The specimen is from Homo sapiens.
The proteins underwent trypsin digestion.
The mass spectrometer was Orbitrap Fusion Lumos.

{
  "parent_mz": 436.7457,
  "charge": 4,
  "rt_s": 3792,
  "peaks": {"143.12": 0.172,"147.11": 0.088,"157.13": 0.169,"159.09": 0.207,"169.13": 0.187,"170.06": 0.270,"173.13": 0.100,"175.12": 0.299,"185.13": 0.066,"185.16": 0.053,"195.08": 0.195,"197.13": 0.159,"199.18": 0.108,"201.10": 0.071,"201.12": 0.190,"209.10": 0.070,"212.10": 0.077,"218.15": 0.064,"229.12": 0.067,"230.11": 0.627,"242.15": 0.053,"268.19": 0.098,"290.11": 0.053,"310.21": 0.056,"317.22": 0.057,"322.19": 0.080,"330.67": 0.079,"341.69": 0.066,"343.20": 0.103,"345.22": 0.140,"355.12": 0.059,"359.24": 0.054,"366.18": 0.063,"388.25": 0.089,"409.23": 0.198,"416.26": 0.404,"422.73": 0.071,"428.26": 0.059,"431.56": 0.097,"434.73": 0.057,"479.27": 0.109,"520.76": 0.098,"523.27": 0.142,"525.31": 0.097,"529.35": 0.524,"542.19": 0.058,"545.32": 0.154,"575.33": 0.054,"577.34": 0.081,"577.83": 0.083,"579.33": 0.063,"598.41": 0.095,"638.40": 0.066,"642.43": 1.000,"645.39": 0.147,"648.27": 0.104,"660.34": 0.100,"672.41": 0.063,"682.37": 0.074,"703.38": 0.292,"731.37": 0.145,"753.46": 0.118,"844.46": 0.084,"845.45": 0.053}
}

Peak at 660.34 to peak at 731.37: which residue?
A gap of 71.03 fits alanine (A), residue mass 71.04.

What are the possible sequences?
ALYGSVPVLLAHNPHR, probability 0.99

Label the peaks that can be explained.
- a2, 157.13
- y1, 175.12
- b2, 185.13
- y5^2, 330.67
- y6^2, 366.18
- y3, 409.23
- y7^2, 422.73
- y8^2, 479.27
- y4, 523.27
- y10^2, 577.34
- y5, 660.34
- y6, 731.37
- y7, 844.46

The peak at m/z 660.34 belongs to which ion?
The peak at m/z 660.34 is the ion y5, which here means the last 5 residues (HNPHR), charge 1+.

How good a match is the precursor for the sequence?
The calculated m/z is 436.7468, so the error is -2.5 ppm.